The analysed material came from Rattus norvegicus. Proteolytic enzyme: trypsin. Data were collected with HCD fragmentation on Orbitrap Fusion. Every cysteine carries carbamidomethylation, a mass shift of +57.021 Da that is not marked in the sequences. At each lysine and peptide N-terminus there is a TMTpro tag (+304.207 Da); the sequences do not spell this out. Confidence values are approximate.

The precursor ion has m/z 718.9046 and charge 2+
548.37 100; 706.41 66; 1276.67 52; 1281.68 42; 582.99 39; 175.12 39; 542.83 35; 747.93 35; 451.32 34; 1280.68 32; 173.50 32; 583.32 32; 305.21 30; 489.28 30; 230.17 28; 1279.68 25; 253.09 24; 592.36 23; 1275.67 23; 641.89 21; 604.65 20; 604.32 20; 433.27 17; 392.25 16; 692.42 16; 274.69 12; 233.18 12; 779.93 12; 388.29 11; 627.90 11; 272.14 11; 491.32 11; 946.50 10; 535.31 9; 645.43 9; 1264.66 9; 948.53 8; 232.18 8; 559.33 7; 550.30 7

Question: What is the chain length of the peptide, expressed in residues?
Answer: 10 residues in total.

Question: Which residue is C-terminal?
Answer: The residue is arginine (R).

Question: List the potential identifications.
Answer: SVSQLESLNR
Assignment confidence: 99%

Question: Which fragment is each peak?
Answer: 175.12 (y1), 272.14 (y2-NH3), 305.21 (cleaved tag), 392.25 (b1), 489.28 (y4), 491.32 (b2), 946.50 (y8), 948.53 (b6)